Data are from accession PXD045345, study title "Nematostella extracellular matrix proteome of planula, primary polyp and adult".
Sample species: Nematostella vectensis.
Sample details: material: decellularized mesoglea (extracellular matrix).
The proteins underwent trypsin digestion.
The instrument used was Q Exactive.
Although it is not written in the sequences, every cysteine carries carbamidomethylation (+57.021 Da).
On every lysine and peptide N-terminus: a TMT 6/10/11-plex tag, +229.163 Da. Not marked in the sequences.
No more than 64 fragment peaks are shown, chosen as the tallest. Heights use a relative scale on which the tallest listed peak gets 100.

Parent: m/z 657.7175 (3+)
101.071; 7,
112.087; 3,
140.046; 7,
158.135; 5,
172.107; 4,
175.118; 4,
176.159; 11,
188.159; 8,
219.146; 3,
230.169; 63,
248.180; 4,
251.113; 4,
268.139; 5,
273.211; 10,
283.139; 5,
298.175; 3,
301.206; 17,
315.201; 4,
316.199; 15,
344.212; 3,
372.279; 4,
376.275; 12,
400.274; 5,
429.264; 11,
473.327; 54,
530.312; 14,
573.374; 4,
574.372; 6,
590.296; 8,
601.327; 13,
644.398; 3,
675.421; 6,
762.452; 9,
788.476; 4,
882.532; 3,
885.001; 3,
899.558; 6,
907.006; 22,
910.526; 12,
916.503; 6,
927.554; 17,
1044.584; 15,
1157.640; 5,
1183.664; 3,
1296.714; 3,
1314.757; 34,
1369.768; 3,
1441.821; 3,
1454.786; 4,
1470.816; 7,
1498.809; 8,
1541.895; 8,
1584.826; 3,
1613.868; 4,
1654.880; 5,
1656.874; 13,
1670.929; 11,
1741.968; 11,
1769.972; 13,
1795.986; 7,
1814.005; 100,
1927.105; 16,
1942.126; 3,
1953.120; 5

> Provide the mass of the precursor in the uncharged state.
The m/z less the proton mass (1.00728), all multiplied by 3, is 1970.131 Da.

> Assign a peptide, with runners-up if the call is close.
AQTIQRPGQSTTPK
Estimated probability: 99%

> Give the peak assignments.
immonium Q = 101.071, immonium R-NH3 = 112.087, tag ion = 230.169, a1 = 273.211, internal-PGQ = 283.139, b1 = 301.206, y1 = 376.275, b2 = 429.264, y2 = 473.327, b3 = 530.312, y3 = 574.372, y4 = 675.421, y5 = 762.452, a6 = 899.558, b6-NH3 = 910.526, b6 = 927.554, y8 = 1044.584, y9-NH3 = 1183.664, b10 = 1296.714, y11 = 1441.821, a12 = 1470.816, b12 = 1498.809, y13 = 1670.929

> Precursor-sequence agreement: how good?
Against the calculated m/z of 657.7178, the error is -0.4 ppm.